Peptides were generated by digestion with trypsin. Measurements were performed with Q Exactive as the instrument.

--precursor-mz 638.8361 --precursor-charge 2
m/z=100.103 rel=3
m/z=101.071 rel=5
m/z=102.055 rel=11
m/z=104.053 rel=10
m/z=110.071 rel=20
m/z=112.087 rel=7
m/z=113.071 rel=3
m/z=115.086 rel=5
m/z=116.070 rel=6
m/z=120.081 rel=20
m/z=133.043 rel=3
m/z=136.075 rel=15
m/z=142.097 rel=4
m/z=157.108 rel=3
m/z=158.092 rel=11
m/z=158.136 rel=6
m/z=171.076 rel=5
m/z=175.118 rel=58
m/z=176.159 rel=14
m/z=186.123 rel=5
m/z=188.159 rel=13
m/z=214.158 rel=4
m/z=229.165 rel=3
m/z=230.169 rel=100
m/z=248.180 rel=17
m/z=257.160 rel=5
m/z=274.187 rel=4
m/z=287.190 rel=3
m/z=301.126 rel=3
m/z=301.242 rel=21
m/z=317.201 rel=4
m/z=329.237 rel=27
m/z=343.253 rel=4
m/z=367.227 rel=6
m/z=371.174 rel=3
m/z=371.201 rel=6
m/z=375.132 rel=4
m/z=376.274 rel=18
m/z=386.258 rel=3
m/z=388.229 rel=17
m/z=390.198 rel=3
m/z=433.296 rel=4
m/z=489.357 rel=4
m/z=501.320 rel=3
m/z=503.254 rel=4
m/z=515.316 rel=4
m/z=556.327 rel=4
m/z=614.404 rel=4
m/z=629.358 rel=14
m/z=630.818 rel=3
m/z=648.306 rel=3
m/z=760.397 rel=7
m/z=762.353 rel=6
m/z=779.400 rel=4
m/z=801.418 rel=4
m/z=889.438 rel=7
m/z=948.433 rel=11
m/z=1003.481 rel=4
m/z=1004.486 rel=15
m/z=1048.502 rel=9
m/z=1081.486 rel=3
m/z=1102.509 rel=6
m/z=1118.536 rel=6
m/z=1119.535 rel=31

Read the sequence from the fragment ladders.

Precursor at m/z 638.8361 and 2+, hence neutral mass 1275.658 Da.

The y series is read from the C-terminus and starts from water plus a proton (19.018):
y1 175.118: +156.100 = R
y2 274.187: +99.069 = V
y3 388.229: +114.042 = N
y5 648.306: +260.077 = a gap consistent with E + M
y6 762.353: +114.047 = N
y7 948.433: +186.080 = W
Subtract the last y ion from the whole peptide (MH+): 328.23 = V with the terminal +229.16

b ions, from the N-terminus, starting at a proton (1.007):
b1 329.237: +328.230 = V with the terminal +229.16
b2 515.316: +186.079 = W
b3 629.358: +114.042 = N
b4 760.397: +131.039 = M
b5 889.438: +129.041 = E
b6 1003.481: +114.043 = N
Step from the final b ion to the whole peptide (MH+ - H2O): 255.17 = a gap consistent with R + V

We match the spectrum to [+229.1629]-VWNMENVR, calculated mass 1275.660 Da.

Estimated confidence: very strong, 99%
Identified fragments: {"imm. E": 102.055, "imm. M": 104.053, "imm. R-NH3": 112.087, "y1-H2O": 157.108, "y1-NH3": 158.092, "y1": 175.118, "tag ion": 230.169, "y2-NH3": 257.160, "y2": 274.187, "a1": 301.242, "b1": 329.237, "y3-NH3": 371.201, "internal NME": 375.132, "y3": 388.229, "b2": 515.316, "b3": 629.358, "y5": 648.306, "b4": 760.397, "y6": 762.353, "b5": 889.438, "y7": 948.433, "b6": 1003.481}